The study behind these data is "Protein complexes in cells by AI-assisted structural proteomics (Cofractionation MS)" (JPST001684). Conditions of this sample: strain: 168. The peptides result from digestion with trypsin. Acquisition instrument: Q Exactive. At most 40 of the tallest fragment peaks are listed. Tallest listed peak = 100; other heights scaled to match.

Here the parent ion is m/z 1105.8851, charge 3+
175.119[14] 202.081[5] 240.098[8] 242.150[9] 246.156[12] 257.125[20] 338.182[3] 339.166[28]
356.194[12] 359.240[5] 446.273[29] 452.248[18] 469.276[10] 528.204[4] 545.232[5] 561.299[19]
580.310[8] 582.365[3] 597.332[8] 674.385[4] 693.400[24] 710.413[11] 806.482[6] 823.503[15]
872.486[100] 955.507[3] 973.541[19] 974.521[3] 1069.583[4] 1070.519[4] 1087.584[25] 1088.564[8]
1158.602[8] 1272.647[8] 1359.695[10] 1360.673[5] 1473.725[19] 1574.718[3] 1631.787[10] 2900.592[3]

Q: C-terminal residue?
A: R, arginine.

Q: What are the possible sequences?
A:
  QQVLQLLGSNETGSSAAGTNSNANTPTLDSLAR (confident, 99%)

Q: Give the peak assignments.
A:
* 175.119 = y1
* 202.081 = int SN
* 240.098 = b2-NH3
* 242.150 = int LQ
* 246.156 = y2
* 257.125 = b2
* 338.182 = b3-H2O
* 339.166 = b3-NH3
* 356.194 = b3
* 359.240 = y3
* 446.273 = y4
* 452.248 = b4-NH3
* 469.276 = b4
* 561.299 = y5
* 580.310 = b5-NH3
* 597.332 = b5
* 674.385 = y6
* 693.400 = b6-NH3
* 710.413 = b6
* 806.482 = b7-NH3
* 823.503 = b7
* 872.486 = y8
* 955.507 = y9-H2O
* 973.541 = y9
* 1087.584 = y10
* 1158.602 = y11
* 1272.647 = y12
* 1359.695 = y13
* 1473.725 = y14
* 1631.787 = y16

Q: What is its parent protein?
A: Negative regulator of genetic competence ClpC/MecB (clpC, P37571), residues 136 to 168.

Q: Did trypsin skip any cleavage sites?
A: No missed sites.

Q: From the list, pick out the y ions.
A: y1, y2, y3, y4, y5, y6, y8, y9, y10, y11, y12, y13, y14 and y16.

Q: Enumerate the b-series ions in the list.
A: b2, b3, b4, b5, b6 and b7.